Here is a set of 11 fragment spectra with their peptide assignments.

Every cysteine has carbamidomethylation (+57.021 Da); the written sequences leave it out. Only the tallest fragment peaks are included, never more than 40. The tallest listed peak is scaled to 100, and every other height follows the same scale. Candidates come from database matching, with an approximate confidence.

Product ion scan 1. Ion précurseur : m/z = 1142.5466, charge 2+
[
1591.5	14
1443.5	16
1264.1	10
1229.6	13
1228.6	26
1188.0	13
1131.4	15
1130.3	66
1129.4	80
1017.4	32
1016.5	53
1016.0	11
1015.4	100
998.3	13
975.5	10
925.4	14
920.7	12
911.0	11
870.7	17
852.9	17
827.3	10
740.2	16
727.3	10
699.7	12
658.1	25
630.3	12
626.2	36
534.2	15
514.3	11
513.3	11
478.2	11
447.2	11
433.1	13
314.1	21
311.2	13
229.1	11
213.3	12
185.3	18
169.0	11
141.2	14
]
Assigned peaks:
* 185.3 = a2
* 213.3 = b2
* 478.2 = b5
* 626.2 = y5
* 998.3 = y8-NH3
* 1015.4 = y8
* 1129.4 = y9
* 1130.3 = y9 isotope
* 1228.6 = y10
* 1229.6 = y10 isotope
* 1443.5 = y12
Ranking:
1. VIPAPTDFNTVNPYENSSYR, 90%
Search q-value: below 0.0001 | Source protein: DUF218 domain-containing protein (Tery_4400, Q10WI6) | Taxon: Trichodesmium erythraeum

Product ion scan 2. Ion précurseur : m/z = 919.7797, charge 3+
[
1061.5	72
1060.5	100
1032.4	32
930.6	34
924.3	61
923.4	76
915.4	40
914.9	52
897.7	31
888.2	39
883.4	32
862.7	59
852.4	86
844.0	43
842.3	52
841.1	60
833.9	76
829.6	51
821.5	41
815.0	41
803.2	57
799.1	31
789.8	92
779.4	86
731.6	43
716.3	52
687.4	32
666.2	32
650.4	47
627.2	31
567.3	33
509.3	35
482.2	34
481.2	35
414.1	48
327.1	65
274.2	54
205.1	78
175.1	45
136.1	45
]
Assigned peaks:
* 136.1 = immonium Y
* 175.1 = y1
* 205.1 = b2
* 274.2 = y2
* 666.2 = y12++
* 716.3 = y13++
* 852.4 = y7
* 914.9 = y16++
* 923.4 = y8
* 1060.5 = y9
* 1061.5 = y9 isotope
Ranking:
1. FGVPDNSLVFSYTGNVHAANTYEVR, 90%
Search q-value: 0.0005 | Source protein: Glycosyltransferase-like (Tery_0631, Q118K1) | Taxon: Trichodesmium erythraeum

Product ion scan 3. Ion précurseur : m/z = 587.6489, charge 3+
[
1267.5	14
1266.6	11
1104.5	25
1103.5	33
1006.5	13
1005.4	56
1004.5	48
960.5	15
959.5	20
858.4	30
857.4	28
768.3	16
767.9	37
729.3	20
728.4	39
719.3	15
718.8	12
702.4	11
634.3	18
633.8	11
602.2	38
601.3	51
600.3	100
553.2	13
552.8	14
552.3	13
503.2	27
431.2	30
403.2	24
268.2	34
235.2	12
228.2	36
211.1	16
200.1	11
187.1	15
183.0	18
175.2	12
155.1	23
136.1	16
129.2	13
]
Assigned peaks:
* 136.1 = immonium Y
* 175.2 = y1
* 200.1 = a2
* 211.1 = b2-NH3
* 228.2 = b2
* 503.2 = y4
* 552.8 = y9++
* 600.3 = y5
* 601.3 = y5 isotope
* 634.3 = y10++
* 719.3 = y12++
* 728.4 = y6
* 767.9 = y13++
* 857.4 = y7
* 1004.5 = y8
* 1103.5 = y9
* 1104.5 = y9 isotope
* 1266.6 = y10
Ranking:
1. INPGLYVFEKPQAER, 99%
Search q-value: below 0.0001 | Source protein: 4-hydroxy-3-methylbut-2-en-1-yl diphosphate synthase (ferredoxin) (ispG, Q10W70) | Taxon: Trichodesmium erythraeum

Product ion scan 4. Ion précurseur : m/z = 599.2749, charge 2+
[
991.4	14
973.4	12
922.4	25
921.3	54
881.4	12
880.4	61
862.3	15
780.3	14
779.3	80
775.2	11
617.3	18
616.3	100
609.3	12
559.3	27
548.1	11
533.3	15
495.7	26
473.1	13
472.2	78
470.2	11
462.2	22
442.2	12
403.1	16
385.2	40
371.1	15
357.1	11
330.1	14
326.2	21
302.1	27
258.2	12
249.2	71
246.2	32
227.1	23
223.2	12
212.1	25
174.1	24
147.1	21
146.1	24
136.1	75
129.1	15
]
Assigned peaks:
* 129.1 = y1-H2O
* 147.1 = y1
* 249.2 = a2
* 258.2 = y2-H2O
* 403.1 = b4-H2O
* 462.2 = y3
* 533.3 = y4
* 921.3 = y8
* 922.4 = b8
Ranking:
1. YIGSDEAWEK, 99%
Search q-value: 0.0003 | Source protein: Threonine--tRNA ligase (thrS, Q115S7) | Taxon: Trichodesmium erythraeum

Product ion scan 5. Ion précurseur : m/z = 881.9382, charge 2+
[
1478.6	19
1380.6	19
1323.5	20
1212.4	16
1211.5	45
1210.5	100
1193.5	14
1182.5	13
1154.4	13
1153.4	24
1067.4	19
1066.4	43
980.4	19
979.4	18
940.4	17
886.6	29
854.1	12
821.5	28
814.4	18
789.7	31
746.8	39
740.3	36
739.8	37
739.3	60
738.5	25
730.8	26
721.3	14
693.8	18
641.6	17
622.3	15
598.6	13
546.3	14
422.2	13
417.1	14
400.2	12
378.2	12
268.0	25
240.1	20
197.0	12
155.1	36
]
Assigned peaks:
* 197.0 = b2-H2O
* 268.0 = b3-H2O
* 400.2 = y3-NH3
* 417.1 = y3
* 422.2 = b5-H2O
* 546.3 = y4
* 739.3 = y15++
* 979.4 = y9
* 1066.4 = y10
* 1067.4 = y10 isotope
* 1153.4 = y11
* 1154.4 = y11 isotope
* 1193.5 = y12-NH3
* 1210.5 = y12
* 1211.5 = y12 isotope
* 1323.5 = y13
* 1380.6 = y14
Ranking:
1. LTAPGIGSSGGATFEQNR, 99%
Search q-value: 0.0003 | Source protein: Aluminium resistance (Tery_1438, Q115U1) | Taxon: Trichodesmium erythraeum

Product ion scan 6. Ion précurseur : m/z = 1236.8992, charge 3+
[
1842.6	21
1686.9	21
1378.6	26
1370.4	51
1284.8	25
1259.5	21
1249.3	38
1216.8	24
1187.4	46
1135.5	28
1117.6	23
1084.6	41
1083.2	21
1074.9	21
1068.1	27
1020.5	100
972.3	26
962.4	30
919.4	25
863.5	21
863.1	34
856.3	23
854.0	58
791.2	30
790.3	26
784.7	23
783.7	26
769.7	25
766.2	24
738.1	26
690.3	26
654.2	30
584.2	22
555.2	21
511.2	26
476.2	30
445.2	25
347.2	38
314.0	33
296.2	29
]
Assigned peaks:
* 296.2 = b3-H2O
* 314.0 = b3
* 347.2 = y3
* 476.2 = y4
* 511.2 = y9++
* 555.2 = b5
* 690.3 = y6
* 791.2 = y7
* 919.4 = y8
* 1020.5 = y9
* 1068.1 = y19++
* 1378.6 = y12
Ranking:
1. SPEIQADVDSQTSSEVSVDENLETQTQTDVEAEK, 90%
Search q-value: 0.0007 | Source protein: Tetratricopeptide TPR_2 (Tery_3314, Q10ZA6) | Taxon: Trichodesmium erythraeum

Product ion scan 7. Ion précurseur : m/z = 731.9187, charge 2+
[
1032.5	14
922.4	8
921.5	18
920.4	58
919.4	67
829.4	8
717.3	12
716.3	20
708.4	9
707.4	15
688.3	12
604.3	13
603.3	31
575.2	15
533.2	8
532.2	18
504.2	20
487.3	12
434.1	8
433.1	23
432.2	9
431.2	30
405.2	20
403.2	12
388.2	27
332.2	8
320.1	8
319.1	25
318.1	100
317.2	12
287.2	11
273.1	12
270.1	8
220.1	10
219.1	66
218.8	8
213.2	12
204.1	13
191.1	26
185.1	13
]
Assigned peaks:
* 191.1 = a2
* 204.1 = y2
* 219.1 = b2
* 317.2 = y3
* 318.1 = b3
* 388.2 = y4
* 403.2 = a4
* 431.2 = b4
* 432.2 = b4 isotope
* 487.3 = y5
* 707.4 = y7
* 708.4 = y7 isotope
* 919.4 = y9
* 1032.5 = y10
Ranking:
1. AFVLIPDGYVALGK, 99%
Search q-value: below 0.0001 | Source protein: Threonine synthase (Tery_0140, Q11A39) | Taxon: Trichodesmium erythraeum

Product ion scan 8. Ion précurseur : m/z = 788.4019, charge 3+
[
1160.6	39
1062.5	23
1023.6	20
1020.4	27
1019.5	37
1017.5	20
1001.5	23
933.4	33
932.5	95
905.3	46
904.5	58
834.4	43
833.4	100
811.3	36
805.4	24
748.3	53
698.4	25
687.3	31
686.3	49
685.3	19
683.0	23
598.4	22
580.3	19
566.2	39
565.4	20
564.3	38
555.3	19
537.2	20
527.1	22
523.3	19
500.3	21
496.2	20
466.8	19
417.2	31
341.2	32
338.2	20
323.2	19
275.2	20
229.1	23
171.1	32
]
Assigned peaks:
* 229.1 = b4++
* 275.2 = y2
* 417.2 = b7++
* 466.8 = b8++
* 500.3 = y4-H2O
* 523.3 = b9++
* 555.3 = b5
* 686.3 = b6
* 748.3 = y6
* 805.4 = a7
* 833.4 = b7
* 834.4 = b7 isotope
* 904.5 = y8
* 932.5 = b8
* 933.4 = b8 isotope
* 1001.5 = y9-H2O
* 1017.5 = a9
* 1019.5 = y9
* 1020.4 = y9 isotope
* 1160.6 = b10
Ranking:
1. RAEVVMFVIDALDGVTEQDQK, 99%
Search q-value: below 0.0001 | Source protein: GTPase Der (der, Q119L7) | Taxon: Trichodesmium erythraeum

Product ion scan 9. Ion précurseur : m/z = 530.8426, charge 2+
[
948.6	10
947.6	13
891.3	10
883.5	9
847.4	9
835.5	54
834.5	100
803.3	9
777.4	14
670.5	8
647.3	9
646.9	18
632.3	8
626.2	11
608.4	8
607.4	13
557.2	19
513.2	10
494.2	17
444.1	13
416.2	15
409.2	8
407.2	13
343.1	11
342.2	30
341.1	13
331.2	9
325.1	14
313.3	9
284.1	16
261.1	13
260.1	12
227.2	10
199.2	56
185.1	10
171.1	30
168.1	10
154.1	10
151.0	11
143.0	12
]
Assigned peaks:
* 199.2 = a2
* 227.2 = b2
* 260.1 = y2
* 284.1 = b3
* 313.3 = a4
* 341.1 = b4
* 407.2 = y3
* 494.2 = y4
* 607.4 = y5
* 777.4 = y7
* 834.5 = y8
* 835.5 = y8 isotope
* 947.6 = y9
* 948.6 = y9 isotope
Ranking:
1. LLGGLLSFLK, 99%
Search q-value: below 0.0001 | Source protein: NACHT C-terminal Helical domain-containing protein (Tery_3672, Q10YE1) | Taxon: Trichodesmium erythraeum

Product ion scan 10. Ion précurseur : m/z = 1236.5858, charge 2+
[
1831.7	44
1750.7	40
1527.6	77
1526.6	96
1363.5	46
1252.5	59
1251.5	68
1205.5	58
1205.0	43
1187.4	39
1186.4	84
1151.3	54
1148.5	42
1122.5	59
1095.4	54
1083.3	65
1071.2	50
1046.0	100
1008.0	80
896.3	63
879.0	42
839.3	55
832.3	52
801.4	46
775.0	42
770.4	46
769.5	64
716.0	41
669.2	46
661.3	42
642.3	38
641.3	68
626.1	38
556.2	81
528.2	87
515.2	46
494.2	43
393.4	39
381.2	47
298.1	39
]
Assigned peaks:
* 393.4 = y3
* 494.2 = b4
* 641.3 = b5
* 669.2 = y5
* 769.5 = b6
* 1186.4 = y9
* 1187.4 = y9 isotope
* 1831.7 = y14
Ranking:
1. IKDHFQLFQEPEYQEM[Oxidation]FAR, 90%
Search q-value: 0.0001 | Source protein: Nitrogenase molybdenum-iron protein beta chain (nifK, O84930) | Taxon: Trichodesmium erythraeum

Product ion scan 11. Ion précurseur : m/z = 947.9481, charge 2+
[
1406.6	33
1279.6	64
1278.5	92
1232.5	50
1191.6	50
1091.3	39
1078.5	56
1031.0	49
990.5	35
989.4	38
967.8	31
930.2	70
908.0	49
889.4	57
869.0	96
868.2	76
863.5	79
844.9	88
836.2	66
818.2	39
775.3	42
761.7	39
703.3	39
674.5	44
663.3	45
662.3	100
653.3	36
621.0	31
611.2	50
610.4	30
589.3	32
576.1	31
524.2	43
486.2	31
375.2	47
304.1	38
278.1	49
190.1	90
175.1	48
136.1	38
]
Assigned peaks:
* 175.1 = y1
* 190.1 = b1
* 304.1 = b2
* 375.2 = y3
* 662.3 = y6
* 663.3 = y6 isotope
* 775.3 = y7
* 818.2 = b7
* 889.4 = y8
* 1191.6 = y11
* 1278.5 = y12
* 1279.6 = y12 isotope
* 1406.6 = y13
Ranking:
1. [Acetyl]-M[Oxidation]NANQSNSTNISSLVTR, 99%
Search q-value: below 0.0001 | Source protein: Thioredoxin domain (Tery_1504, Q115N4) | Taxon: Trichodesmium erythraeum

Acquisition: Sample origin: Trichodesmium erythraeum IMS101. Recorded for this sample: strain: IMS101. The peptides result from digestion with trypsin. Run on Orbitrap Fusion. Low-resolution MS/MS; allow 0.5 m/z on fragment masses.